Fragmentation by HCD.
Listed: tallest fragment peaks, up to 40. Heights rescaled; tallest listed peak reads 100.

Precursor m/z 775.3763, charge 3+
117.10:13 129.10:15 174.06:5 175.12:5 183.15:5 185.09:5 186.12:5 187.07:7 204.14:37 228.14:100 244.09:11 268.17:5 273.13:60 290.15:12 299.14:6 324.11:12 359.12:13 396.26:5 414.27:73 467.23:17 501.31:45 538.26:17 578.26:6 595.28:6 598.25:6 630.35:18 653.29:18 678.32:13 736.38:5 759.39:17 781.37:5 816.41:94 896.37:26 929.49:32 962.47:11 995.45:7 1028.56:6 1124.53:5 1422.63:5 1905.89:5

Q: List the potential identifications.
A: (+42.01)-MVQPSGGPAADQDVLGEESPLGK, probability 0.99

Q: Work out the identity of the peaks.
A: 129.10 (y1-H2O), 174.06 (b1), 185.09 (int. PS), 186.12 (y2-H2O), 187.07 (int. AD), 204.14 (y2), 228.14 (int. VQ), 244.09 (int. DQ), 268.17 (int. PLG), 273.13 (b2), 299.14 (int. PSGG), 359.12 (int. DQD), 396.26 (y4-H2O), 414.27 (y4), 467.23 (int. PSGGPA), 501.31 (y5), 598.25 (int. PAADQD), 630.35 (y6), 759.39 (y7), 816.41 (y8), 929.49 (y9), 962.47 (y20++), 1028.56 (y10)

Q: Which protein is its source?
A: NF-kappa-B essential modulator (IKBKG, Q9Y6K9), residues 13 to 35.